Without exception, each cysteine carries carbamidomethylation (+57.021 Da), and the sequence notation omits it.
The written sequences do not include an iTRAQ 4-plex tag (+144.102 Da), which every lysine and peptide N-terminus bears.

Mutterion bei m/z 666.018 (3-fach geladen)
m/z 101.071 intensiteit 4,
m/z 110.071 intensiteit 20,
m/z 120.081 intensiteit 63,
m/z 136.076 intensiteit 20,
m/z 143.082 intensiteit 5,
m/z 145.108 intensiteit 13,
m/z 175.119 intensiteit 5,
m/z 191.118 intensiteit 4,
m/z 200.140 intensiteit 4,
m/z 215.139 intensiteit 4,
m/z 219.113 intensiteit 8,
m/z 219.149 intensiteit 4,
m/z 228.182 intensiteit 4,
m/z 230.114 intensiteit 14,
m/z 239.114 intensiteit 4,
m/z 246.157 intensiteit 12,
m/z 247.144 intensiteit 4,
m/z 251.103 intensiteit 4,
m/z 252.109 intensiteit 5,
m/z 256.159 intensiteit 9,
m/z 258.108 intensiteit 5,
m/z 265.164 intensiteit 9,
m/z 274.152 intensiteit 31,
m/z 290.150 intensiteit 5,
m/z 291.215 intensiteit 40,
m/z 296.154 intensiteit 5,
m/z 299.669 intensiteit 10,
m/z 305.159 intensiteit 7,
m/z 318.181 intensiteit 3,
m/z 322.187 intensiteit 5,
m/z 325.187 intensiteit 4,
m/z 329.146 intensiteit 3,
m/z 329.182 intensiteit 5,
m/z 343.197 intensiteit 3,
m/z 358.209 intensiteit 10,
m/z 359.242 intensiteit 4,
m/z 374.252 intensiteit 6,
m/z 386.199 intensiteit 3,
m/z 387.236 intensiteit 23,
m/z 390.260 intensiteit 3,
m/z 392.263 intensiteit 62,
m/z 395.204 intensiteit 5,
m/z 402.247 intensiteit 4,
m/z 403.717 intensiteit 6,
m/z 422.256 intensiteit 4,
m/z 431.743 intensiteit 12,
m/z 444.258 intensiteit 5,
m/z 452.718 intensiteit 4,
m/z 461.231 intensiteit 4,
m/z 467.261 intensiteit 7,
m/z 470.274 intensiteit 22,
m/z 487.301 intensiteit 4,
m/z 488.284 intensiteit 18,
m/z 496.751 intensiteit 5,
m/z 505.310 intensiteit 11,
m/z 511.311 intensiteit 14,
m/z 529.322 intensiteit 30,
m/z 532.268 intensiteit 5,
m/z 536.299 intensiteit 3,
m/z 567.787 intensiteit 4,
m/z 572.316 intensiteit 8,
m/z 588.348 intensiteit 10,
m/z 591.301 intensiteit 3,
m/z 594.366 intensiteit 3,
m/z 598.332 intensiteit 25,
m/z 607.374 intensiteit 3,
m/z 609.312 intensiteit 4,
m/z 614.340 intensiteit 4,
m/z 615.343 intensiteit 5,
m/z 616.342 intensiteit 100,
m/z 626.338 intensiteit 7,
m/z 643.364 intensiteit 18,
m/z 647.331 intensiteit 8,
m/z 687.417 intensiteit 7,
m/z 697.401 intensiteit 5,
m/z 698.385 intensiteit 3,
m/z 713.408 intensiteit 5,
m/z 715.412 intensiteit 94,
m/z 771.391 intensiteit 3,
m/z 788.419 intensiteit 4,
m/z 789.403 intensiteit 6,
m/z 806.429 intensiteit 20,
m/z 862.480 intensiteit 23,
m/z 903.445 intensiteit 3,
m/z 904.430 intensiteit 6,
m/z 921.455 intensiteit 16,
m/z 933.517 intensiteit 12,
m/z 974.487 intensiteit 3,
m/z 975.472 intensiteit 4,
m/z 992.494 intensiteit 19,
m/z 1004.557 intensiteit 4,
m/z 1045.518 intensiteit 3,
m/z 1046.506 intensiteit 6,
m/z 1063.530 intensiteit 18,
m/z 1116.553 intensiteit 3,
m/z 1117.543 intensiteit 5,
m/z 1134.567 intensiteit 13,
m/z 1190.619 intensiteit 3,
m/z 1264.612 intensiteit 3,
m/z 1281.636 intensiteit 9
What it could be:
1) EITQVFAAADYNHTK 99%
Mods: only the fixed ones; Protein match: EF-hand domain-containing family member C2 (Efhc2, Q9D485); Protein positions: 561-575; Protein's organism: Mus musculus
Annotated peaks: 616.342 b4, 715.412 b5, 120.081 immonium F, 392.263 y2, 291.215 y1, 274.152 b1, 529.322 y3, 598.332 b4-H2O, 387.236 b2, 862.480 b6, 470.274 b3-H2O, 136.076 immonium Y, 806.429 y5, 110.071 immonium H, 992.494 y7, 488.284 b3, 1063.530 y8, 643.364 y4, 921.455 y6, 511.311 y3-H2O, 230.114 int. TQ, 1134.567 y9, 145.108 whole tag, 933.517 b7, 246.157 a1, 588.348 a4, 1281.636 y10, 256.159 y3-H2O^2, 265.164 y3^2, 219.113 int. FA, 626.338 y4-NH3, 687.417 a5, 374.252 y2-H2O, 1046.506 y8-NH3, 789.403 y5-NH3, 904.430 y6-NH3, 403.717 y5^2, 322.187 y4^2, 290.150 int. FAA, 329.182 int. TQV, 395.204 y5-NH3^2, 1117.543 y9-NH3, 143.082 int. AA, 258.108 int. AAD, 532.268 y8^2, 697.401 b5-H2O, 252.109 int. NH, 496.751 y7^2, 239.114 int. HT, 1004.557 b8, 191.118 int. FA-CO, 975.472 y7-NH3, 567.787 y9^2, 461.231 y6^2, 101.071 immonium Q, 359.242 a2, 247.144 int. VF, 788.419 y5-H2O, 219.149 int. VF-CO, 325.187 int. ITQ-H2O, 215.139 int. IT, 452.718 y6-NH3^2, 1190.619 b10, 343.197 int. ITQ, 1045.518 y8-H2O, 329.146 int. AAAD, 903.445 y6-H2O, 1116.553 y9-H2O, 974.487 y7-H2O, 698.385 b5-NH3, 318.181 int. VFA, 1264.612 y10-NH3

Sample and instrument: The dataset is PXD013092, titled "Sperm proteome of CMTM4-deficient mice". The sample under study is from Mus musculus. Sample conditions: material: sperm; itraq mix: Cmtm4 knockout and wild type. Cleavage enzyme: trypsin. Recorded on Q Exactive.